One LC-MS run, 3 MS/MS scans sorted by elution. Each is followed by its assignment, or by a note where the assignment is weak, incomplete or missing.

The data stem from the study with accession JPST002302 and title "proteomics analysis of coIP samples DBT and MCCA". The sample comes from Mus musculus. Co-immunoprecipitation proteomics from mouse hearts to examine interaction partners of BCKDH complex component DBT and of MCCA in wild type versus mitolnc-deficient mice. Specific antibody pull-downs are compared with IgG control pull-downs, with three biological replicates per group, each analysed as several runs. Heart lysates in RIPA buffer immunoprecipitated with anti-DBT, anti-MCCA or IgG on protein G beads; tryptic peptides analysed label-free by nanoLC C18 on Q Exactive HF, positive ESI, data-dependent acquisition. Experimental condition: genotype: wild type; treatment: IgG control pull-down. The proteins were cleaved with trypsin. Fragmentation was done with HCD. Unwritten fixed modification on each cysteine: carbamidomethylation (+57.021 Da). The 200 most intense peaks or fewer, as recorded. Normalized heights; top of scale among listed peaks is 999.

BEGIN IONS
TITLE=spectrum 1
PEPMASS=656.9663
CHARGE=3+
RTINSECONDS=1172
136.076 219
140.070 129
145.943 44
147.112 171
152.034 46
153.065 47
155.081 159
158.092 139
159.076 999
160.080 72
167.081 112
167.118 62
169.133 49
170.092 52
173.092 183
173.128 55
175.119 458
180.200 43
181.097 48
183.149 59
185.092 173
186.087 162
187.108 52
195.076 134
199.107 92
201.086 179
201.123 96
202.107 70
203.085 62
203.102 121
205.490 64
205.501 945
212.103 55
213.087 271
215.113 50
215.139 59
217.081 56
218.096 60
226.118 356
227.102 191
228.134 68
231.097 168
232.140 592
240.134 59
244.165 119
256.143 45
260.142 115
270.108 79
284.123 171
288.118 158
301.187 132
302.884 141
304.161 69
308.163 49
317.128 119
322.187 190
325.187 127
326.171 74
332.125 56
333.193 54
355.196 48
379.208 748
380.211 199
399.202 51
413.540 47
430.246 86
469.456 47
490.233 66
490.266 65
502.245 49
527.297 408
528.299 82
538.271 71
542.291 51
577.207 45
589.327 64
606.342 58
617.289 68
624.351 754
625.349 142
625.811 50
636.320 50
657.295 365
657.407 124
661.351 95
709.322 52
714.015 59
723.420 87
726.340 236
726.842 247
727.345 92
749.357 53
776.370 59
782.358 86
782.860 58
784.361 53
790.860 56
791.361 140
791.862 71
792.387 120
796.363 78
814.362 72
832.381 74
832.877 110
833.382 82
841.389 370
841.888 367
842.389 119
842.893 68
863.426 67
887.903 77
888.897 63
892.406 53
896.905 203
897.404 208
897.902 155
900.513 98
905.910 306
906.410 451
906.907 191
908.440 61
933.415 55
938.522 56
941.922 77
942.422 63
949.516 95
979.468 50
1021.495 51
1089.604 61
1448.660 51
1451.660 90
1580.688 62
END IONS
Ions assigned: y(1)-NH3 = 158.092, b(2) = 159.076, b(2) M+1 = 160.080, y(1) = 175.119, y(2)-NH3 = 215.113, y(2) = 232.140, b(3)-H2O = 270.108, b(3) = 288.118, int. MAN = 317.128, int. EMA = 332.125, y(3) = 379.208, y(3) M+1 = 380.211, y(4) = 490.233, y(12)++ = 726.340, y(12)++ M+1 = 726.842, y(12)++ M+2 = 727.345, y(13)-NH3++ = 782.358, y(13)-NH3++ M+1 = 782.860, y(13)++ = 790.860, y(14)-H2O++ = 832.381, y(14)-NH3++ = 832.877, y(14)-NH3++ M+1 = 833.382, y(14)++ = 841.389, y(14)++ M+1 = 841.888, y(14)++ M+2 = 842.389, y(14)++ M+3 = 842.893, y(15)-H2O++ = 896.905, y(15)-H2O++ M+1 = 897.404, y(15)-H2O++ M+2 = 897.902, y(15)++ = 905.910, y(15)++ M+1 = 906.410, y(15)++ M+2 = 906.907, y(12) = 1451.660
Possible identities:
* SAETEKEMANMKEE[Dehydrated]FGR (prob. 50%)
* SAETEKE[Dehydrated]MANMKEEFGR (prob. 15%)
* SAETEKEMANMKE[Dehydrated]EFGR (prob. 15%)
* anything else (prob. 20%)

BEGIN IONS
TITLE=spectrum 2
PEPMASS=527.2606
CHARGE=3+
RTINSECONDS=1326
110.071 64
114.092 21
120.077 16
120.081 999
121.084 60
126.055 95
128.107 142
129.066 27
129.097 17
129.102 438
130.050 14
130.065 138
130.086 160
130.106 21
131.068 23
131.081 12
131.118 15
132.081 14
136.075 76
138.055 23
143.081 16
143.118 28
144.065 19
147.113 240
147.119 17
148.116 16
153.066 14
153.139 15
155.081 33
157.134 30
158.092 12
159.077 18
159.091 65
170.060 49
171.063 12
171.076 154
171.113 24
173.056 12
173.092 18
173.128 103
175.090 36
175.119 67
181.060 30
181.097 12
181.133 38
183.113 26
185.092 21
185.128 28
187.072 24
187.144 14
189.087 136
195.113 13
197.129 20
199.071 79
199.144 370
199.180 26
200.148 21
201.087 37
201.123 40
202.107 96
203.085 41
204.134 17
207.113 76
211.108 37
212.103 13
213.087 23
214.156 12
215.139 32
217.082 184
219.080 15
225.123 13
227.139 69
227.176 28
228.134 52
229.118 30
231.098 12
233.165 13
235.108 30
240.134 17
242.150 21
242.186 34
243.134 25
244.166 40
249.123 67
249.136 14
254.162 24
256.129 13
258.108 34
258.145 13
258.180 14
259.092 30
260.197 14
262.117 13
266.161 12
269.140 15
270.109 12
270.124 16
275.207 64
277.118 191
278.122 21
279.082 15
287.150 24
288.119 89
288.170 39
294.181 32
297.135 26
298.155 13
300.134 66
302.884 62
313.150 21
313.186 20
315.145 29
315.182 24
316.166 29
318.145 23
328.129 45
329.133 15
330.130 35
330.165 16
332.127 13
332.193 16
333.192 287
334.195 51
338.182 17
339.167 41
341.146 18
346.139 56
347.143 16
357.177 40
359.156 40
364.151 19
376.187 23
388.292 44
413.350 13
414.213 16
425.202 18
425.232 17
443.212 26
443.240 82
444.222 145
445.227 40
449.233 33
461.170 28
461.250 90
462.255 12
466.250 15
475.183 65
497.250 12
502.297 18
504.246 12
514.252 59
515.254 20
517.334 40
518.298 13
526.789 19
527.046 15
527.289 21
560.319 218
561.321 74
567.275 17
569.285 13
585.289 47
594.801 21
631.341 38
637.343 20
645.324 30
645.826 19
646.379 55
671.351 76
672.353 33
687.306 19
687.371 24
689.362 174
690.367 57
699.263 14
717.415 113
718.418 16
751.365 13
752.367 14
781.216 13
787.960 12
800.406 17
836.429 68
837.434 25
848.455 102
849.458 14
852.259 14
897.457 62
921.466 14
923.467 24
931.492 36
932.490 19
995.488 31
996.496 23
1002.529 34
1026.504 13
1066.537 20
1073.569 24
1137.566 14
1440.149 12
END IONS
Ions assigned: y(1)-H2O = 129.102, y(1)-NH3 = 130.086, y(1) = 147.113, y(1) M+1 = 148.116, a(2) = 199.144, a(2) M+1 = 200.148, b(2) = 227.139, y(2)-NH3 = 258.180, y(2) = 275.207, y(5)-NH3++ = 315.182, y(3) = 388.292, b(4)-H2O = 425.202, b(4) = 443.212, b(5) = 514.252, b(5) M+1 = 515.254, y(4) = 517.334, b(6)-H2O = 567.275, y(10)++ = 569.285, b(6) = 585.289, y(5) = 646.379, y(6) = 717.415, y(6) M+1 = 718.418, y(7) = 848.455, y(7) M+1 = 849.458, y(8)-CH4SO = 931.492, y(8)-CH4SO M+1 = 932.490, y(8) = 995.488, y(8) M+1 = 996.496, y(9)-CH4SO = 1002.529, y(9) = 1066.537, y(10)-CH4SO = 1073.569, y(10) = 1137.566
Possible identities:
* [Acetyl]-AITDAAM[Oxidation]MAEELKK (prob. 85%)
* anything else (prob. 15%)

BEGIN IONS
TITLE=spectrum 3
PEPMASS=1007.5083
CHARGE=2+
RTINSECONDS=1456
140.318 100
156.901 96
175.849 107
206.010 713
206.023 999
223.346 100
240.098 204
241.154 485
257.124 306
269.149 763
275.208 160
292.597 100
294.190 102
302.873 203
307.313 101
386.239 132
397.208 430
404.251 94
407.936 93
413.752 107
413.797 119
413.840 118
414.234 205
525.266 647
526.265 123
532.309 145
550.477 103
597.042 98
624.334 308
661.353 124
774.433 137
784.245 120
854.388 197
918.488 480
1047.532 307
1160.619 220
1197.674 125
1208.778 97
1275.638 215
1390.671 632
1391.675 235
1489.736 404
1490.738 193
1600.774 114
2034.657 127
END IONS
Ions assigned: a(2) = 241.154, int. QQ = 257.124, b(2) = 269.149, y(2) = 275.208, y(3)-H2O = 386.239, b(3) = 397.208, y(3) = 404.251, b(4) = 525.266, b(4) M+1 = 526.265, y(4) = 532.309, b(5) = 624.334, y(5) = 661.353, y(6) = 774.433, b(7) = 854.388, y(8) = 918.488, y(9) = 1047.532, y(10) = 1160.619, y(11) = 1275.638, y(12) = 1390.671, y(12) M+1 = 1391.675, y(13) = 1489.736, y(13) M+1 = 1490.738, y(14)-NH3 = 1600.774
Possible identities:
* [Delta:H(2)C(2)]-LEQQVDDLEGSLEQEKK (prob. 90%)